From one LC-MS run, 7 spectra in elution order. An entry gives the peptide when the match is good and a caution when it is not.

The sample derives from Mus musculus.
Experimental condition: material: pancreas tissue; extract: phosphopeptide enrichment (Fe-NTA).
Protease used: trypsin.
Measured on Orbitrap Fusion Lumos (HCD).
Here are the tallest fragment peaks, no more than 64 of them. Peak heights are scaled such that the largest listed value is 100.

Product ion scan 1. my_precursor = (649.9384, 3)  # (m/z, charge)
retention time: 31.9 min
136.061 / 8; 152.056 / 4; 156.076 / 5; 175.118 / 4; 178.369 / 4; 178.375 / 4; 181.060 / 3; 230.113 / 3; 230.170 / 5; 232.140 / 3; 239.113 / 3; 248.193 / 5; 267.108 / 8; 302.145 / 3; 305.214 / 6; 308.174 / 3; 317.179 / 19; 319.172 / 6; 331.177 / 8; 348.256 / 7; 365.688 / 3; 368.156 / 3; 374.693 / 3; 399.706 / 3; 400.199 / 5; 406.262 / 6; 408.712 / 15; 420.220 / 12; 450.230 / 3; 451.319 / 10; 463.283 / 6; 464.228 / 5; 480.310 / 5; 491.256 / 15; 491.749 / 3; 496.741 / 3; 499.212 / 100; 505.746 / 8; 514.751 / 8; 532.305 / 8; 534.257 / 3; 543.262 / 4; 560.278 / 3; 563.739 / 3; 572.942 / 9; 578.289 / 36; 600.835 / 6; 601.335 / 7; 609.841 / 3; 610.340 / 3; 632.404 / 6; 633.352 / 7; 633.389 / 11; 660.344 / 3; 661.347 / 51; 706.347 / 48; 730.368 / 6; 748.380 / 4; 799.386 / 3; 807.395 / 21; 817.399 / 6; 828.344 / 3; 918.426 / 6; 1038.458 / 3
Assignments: 175.118 -> y1; 232.140 -> y2; 319.172 -> y3; 420.220 -> y4; 491.256 -> y5; 578.289 -> y6; 706.347 -> y8; 807.395 -> y9; 406.262 -> b1; 463.283 -> b2; 302.145 -> y3-NH3; 560.278 -> y6-H2O; 918.426 -> y10-NH3; 532.305 -> b3-H3PO4; 661.347 -> b4-H3PO4; 748.380 -> b5-H3PO4; 828.344 -> b5-H2O; 230.113 -> TGA internal; 305.214 -> intact tag
Best hit: (tmtpro)-TGS(ph)ESS(ph)QTGASATSGR
Assignment confidence: 0.95

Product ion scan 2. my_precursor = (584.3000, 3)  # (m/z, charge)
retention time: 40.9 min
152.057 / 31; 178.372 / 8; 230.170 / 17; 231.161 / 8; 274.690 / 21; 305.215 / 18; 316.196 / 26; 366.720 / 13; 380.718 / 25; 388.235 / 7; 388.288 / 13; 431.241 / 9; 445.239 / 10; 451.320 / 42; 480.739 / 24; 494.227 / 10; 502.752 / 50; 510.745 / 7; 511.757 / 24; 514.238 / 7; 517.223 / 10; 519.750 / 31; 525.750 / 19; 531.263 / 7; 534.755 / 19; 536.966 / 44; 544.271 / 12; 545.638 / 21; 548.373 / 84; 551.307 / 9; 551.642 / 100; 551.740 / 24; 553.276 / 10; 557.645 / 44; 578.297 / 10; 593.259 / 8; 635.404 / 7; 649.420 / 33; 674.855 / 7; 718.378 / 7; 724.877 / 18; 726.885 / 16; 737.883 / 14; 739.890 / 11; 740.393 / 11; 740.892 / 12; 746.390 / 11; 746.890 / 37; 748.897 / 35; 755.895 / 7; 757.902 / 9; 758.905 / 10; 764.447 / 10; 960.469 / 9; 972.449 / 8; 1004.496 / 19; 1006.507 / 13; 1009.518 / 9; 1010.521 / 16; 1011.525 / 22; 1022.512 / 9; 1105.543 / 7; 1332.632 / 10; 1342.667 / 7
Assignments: 451.320 -> y1; 548.373 -> y2; 274.690 -> y2++; 649.420 -> y3; 764.447 -> y4; 231.161 -> b1++; 494.227 -> b5++; 551.740 -> b6++; 316.196 -> b3-H3PO4++; 380.718 -> b4-H3PO4++; 445.239 -> b5-H3PO4++; 1004.496 -> b6-H3PO4; 502.752 -> b6-H3PO4++; 1105.543 -> b7-H3PO4; 553.276 -> b7-H3PO4++; 593.259 -> b7-H2O++; 551.642 -> precursor-H3PO4+++; 578.297 -> precursor-H2O+++; 305.215 -> intact tag
Best hit: (tmtpro)-RTS(ph)EEDTPK(tmtpro)
Assignment confidence: 0.85
Other possibilities: (tmtpro)-RT(ph)SEEDTPK(tmtpro), probability 0.15
Positional isomers that this scan does not fully resolve.

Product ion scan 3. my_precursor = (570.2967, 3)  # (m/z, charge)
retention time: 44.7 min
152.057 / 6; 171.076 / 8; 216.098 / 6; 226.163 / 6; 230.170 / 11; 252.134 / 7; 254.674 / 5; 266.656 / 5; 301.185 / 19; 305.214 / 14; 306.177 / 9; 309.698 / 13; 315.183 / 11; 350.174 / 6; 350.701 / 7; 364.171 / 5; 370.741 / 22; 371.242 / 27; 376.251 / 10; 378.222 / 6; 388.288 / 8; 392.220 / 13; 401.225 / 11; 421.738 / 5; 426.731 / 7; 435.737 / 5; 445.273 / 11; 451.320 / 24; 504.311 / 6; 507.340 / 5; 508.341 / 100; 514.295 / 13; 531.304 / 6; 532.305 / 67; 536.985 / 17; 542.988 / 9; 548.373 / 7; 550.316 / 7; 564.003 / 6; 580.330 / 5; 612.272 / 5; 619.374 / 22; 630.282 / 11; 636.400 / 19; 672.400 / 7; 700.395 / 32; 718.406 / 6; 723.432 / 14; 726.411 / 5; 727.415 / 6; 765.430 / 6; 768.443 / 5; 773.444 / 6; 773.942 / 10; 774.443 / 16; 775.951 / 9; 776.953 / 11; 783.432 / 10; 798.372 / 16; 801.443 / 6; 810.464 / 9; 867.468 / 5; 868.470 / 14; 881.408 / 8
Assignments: 451.320 -> y1; 226.163 -> y1++; 508.341 -> y2; 254.674 -> y2++; 636.400 -> y3; 723.432 -> y4; 810.464 -> y5; 376.251 -> b1; 630.282 -> b3; 798.372 -> b5; 619.374 -> y3-NH3; 531.304 -> y8-H2O++; 445.273 -> b2-H3PO4; 532.305 -> b3-H3PO4; 612.272 -> b3-H2O; 700.395 -> b5-H3PO4; 801.443 -> b6-H3PO4; 881.408 -> b6-H2O; 216.098 -> SQ internal; 305.214 -> intact tag
Best hit: (tmtpro)-AS(ph)SPATSSQGK(tmtpro)
Assignment confidence: 0.75
Other possibilities: (tmtpro)-ASS(ph)PATSSQGK(tmtpro), probability 0.20
Positional isomers that this scan does not fully resolve.

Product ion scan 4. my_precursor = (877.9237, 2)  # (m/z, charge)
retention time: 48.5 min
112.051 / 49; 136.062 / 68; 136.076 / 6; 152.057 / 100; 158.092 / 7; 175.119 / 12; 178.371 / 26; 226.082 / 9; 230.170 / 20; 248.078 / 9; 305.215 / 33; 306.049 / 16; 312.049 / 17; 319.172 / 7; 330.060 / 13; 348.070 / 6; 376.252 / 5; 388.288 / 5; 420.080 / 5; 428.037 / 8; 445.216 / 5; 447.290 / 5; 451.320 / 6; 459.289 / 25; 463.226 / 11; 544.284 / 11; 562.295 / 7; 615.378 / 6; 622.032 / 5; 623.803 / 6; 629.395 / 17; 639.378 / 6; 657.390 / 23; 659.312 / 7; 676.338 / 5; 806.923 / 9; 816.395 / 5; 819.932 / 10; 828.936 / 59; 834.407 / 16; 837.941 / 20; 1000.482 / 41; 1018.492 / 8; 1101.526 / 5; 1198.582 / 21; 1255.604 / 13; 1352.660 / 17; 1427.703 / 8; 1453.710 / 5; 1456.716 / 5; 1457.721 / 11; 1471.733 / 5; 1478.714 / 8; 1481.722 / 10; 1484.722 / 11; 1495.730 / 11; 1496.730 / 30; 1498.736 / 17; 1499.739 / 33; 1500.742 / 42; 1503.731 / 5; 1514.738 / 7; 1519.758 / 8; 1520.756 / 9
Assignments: 175.119 -> y1; 319.172 -> y3; 463.226 -> y5; 562.295 -> y6; 676.338 -> y7; 834.407 -> y9; 459.289 -> b2; 657.390 -> b4; 158.092 -> y1-NH3; 445.216 -> y5-H2O; 544.284 -> y6-H2O; 659.312 -> y7-NH3; 816.395 -> y9-H2O; 1000.482 -> y11-H3PO4; 1101.526 -> y12-H3PO4; 1198.582 -> y13-H3PO4; 1255.604 -> y14-H3PO4; 639.378 -> b4-H2O; 629.395 -> a4; 828.936 -> precursor-H3PO4++; 305.215 -> intact tag
Best hit: (tmtpro)-PGPTPS(ph)GTNVGSSGR
Assignment confidence: 0.90

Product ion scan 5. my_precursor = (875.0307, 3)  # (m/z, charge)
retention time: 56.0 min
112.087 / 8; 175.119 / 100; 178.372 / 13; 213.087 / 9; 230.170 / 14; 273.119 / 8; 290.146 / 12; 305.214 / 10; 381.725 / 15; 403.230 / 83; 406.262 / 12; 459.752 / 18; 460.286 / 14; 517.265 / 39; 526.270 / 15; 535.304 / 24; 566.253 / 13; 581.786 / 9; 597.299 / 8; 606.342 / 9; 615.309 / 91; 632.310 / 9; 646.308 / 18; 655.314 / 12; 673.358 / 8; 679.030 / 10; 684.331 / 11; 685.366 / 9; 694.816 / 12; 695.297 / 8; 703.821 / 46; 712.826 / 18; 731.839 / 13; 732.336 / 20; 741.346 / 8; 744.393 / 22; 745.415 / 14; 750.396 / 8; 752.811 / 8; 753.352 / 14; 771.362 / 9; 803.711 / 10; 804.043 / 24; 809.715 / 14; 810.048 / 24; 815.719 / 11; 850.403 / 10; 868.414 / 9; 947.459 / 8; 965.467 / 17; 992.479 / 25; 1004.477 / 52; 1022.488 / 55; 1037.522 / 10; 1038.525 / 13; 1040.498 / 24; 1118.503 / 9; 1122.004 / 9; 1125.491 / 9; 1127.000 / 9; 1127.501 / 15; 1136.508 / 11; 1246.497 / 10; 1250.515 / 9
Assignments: 175.119 -> y1; 290.146 -> y2; 403.230 -> y3; 615.309 -> y5; 406.262 -> b1; 535.304 -> b2; 606.342 -> b3; 381.725 -> b4++; 566.253 -> b7++; 695.297 -> b9++; 273.119 -> y2-NH3; 597.299 -> y5-H2O; 684.331 -> y6-H3PO4; 771.362 -> y7-H3PO4; 868.414 -> y8-H3PO4; 965.467 -> y9-H3PO4; 1022.488 -> y10-H3PO4; 745.415 -> b4-NH3; 459.752 -> b6-H3PO4++; 517.265 -> b7-H3PO4++; 581.786 -> b8-H3PO4++; 646.308 -> b9-H3PO4++; 731.839 -> b11-H3PO4++; 213.087 -> PD internal; 112.087 -> immonium R-NH3; 305.214 -> intact tag; 732.336 -> b11-H3PO4++ 13C
Best hit: (tmtpro)-TEARSS(ph)DEENGPPSS(ph)PDLDR
Assignment confidence: 0.70
Other possibilities: (tmtpro)-TEARS(ph)SDEENGPPSS(ph)PDLDR, probability 0.30
Positional isomers that this scan does not fully resolve.

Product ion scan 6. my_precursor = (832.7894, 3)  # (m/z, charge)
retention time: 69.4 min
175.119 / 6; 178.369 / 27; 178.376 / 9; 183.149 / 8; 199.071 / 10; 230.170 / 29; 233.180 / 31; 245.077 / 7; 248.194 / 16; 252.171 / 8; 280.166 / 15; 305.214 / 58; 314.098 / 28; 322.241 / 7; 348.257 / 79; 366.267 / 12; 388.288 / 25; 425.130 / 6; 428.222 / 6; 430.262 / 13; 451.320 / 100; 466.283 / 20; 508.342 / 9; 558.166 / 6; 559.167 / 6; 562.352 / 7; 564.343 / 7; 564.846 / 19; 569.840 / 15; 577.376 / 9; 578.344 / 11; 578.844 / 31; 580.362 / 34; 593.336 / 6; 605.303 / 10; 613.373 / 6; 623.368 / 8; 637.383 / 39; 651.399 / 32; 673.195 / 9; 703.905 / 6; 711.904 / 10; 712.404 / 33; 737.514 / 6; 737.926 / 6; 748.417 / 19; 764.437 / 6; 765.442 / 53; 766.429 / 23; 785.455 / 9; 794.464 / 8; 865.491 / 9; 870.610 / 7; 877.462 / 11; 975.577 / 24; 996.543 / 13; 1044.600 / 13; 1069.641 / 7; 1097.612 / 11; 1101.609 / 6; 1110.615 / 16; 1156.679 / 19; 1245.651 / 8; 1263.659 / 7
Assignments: 451.320 -> y1; 580.362 -> y2; 651.399 -> y3; 765.442 -> y4; 975.577 -> y6; 737.514 -> b1; 1069.641 -> b5; 1156.679 -> b6; 578.844 -> b6++; 562.352 -> y2-H2O; 748.417 -> y4-NH3; 1044.600 -> y7-H3PO4; 569.840 -> b6-H2O++; 712.404 -> b9-H3PO4++; 305.214 -> intact tag
Best hit: (tmtpro)-K(tmtpro)SSTGSPTS(ph)PINAEK(tmtpro)
Assignment confidence: 0.95

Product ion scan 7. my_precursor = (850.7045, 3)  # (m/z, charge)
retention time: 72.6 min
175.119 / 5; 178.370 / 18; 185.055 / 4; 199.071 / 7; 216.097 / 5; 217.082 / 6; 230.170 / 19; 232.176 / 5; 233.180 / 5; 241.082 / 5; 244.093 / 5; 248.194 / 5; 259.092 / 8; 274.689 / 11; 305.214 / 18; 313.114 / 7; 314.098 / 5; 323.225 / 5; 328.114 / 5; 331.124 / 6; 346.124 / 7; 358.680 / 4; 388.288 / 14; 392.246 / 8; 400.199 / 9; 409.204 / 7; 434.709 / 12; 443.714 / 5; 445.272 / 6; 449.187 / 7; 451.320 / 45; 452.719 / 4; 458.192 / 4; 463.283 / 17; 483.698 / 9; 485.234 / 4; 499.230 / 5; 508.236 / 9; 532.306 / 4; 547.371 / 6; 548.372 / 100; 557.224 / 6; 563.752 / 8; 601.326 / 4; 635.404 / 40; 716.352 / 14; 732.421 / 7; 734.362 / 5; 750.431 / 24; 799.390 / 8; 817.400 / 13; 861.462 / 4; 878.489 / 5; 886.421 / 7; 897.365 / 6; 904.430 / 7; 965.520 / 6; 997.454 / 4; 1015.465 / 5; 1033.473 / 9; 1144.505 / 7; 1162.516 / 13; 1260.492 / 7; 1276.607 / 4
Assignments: 451.320 -> y1; 548.372 -> y2; 274.689 -> y2++; 635.404 -> y3; 750.431 -> y4; 878.489 -> y5; 965.520 -> y6; 392.246 -> b1; 463.283 -> b2; 732.421 -> y4-H2O; 861.462 -> y5-NH3; 445.272 -> b2-H2O; 532.306 -> b3-H3PO4; 734.362 -> b5-H3PO4; 1260.492 -> b9-H3PO4; 199.071 -> SE-H2O internal; 216.097 -> SQ internal; 217.082 -> SE internal; 241.082 -> EE-H2O internal; 244.093 -> QD internal; 259.092 -> EE internal; 313.114 -> SQD-H2O internal; 328.114 -> SEE-H2O internal; 331.124 -> SQD internal; 346.124 -> SEE internal; 305.214 -> intact tag
Best hit: (tmtpro)-SAS(ph)SDT(ph)SEELNSQDSPK(tmtpro)
Assignment confidence: 0.40
Other possibilities: (tmtpro)-SASS(ph)DT(ph)SEELNSQDSPK(tmtpro), probability 0.25; (tmtpro)-SAS(ph)SDTS(ph)EELNSQDSPK(tmtpro), probability 0.10; (tmtpro)-SAS(ph)S(ph)DTSEELNSQDSPK(tmtpro), probability 0.10
Positional isomers that this scan does not fully resolve.